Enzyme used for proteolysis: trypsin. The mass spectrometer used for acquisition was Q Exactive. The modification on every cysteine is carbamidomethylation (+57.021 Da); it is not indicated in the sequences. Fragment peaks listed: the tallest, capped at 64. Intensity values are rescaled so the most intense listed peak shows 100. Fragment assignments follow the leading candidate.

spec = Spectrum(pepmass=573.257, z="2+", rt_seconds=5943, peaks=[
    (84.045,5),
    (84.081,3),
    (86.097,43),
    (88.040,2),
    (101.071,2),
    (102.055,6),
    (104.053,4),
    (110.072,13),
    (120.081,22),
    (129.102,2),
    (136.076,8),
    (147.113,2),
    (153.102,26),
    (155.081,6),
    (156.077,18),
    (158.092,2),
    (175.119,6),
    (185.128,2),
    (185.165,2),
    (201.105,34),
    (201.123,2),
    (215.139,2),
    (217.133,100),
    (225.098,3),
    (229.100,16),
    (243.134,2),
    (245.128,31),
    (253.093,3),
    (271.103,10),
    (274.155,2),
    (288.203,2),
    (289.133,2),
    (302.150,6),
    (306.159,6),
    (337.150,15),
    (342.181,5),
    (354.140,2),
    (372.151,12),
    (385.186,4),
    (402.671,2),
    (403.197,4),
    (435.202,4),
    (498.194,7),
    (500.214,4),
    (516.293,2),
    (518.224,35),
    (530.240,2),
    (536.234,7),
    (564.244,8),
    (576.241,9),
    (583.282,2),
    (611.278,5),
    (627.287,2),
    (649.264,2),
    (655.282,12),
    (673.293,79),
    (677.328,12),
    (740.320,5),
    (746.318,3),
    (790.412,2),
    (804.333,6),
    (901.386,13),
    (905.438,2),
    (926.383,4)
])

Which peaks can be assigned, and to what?
mz,ion
156.077,y1 +H
271.103,y2 +D
372.151,y3 +T
576.241,y5 +GF
673.293,y6 +P
337.150,y6²⁺
804.333,y7 +M
402.671,y7²⁺
901.386,y8 +P
245.128,b2 +PF
342.181,b3 +P
253.093,y2-H2O
354.140,y3-H2O
655.282,y6-H2O
217.133,a2
155.081,internal PG
201.105,internal PM-CO
229.100,internal PM
302.150,internal PGF
403.197,internal PGFT
518.224,internal PGFTD
530.240,internal PMPGF
88.040,immonium D
104.053,immonium M
110.072,immonium H
120.081,immonium F

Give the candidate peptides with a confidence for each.
#1 PFPMPGFTDH (prob. 0.99)

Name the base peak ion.
m/z 217.133 is due to a2, that is, the first 2 residues (PF), charge 1+, minus CO.

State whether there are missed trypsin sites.
No.